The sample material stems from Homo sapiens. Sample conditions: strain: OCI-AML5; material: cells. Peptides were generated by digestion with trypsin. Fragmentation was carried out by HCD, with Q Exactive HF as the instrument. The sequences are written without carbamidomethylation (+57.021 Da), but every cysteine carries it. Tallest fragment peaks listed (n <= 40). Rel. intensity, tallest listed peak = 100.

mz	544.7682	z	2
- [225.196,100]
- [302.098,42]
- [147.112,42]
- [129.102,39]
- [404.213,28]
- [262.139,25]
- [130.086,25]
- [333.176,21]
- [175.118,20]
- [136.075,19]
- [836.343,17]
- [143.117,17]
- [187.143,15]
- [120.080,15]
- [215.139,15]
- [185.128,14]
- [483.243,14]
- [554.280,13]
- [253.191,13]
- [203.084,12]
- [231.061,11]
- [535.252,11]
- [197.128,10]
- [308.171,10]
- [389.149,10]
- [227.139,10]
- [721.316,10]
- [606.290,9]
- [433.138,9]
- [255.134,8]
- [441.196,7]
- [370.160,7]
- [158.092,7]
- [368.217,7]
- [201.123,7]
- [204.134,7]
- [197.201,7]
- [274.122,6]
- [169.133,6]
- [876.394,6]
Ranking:
* (+26)-LLDDAMAADK, probability 90%
Modifications: an acetaldehyde adduct on the N-terminus
Calculated monoisotopic mass: 1087.5220 Da
Intensity explained: 69%
Backbone bonds with an ion: 8 of 9
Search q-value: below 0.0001
Source protein: Glyoxalase domain-containing protein 4 (GLOD4, Q9HC38)
Protein's organism: Homo sapiens
Peak annotations: 129.102 y1-H2O; 130.086 y1-NH3; 147.112 y1; 203.084 internal-AM; 225.196 a2; 231.061 internal-DD; 253.191 b2; 262.139 y2; 274.122 internal-AMA; 302.098 internal-DDA; 333.176 y3; 368.217 b3; 389.149 internal-DAMA; 404.213 y4; 433.138 internal-DDAM; 483.243 b4; 535.252 y5; 554.280 b5; 606.290 y6; 721.316 y7; 836.343 y8